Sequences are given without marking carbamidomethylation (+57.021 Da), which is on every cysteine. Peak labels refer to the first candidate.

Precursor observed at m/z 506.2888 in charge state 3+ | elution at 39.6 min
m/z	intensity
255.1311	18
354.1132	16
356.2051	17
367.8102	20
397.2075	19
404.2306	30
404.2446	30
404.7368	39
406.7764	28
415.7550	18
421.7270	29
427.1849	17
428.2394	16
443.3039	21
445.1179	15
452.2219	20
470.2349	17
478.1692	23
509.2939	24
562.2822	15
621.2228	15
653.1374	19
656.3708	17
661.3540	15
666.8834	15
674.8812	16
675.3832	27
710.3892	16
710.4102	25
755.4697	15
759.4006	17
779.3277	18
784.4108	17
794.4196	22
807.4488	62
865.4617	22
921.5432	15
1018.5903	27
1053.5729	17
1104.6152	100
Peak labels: 1104.6152 y_10, 807.4488 b_8, 404.2306 y_7(2+), 710.4102 b_7, 509.2939 y_9(2+), 710.3892 y_6
Peptide: AVQ[+0.9840]ISPLPHMPVVK
P(correct): 40%
Lower-ranked matches: AVQISPLPHMPVVK as its M+1 isotope (prob. 10%); something unlisted (prob. 50%)
A deamidated peptide is hard to tell from a heavier isotope of the unmodified one.
Neutral mass: 1515.845 Da

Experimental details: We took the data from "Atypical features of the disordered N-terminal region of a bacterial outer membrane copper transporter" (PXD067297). Taxon: Caulobacter vibrioides NA1000. Conditions of this sample: strain: NA1000; medium: PYE. The sample was digested using trypsin. These spectra were measured on timsTOF Pro.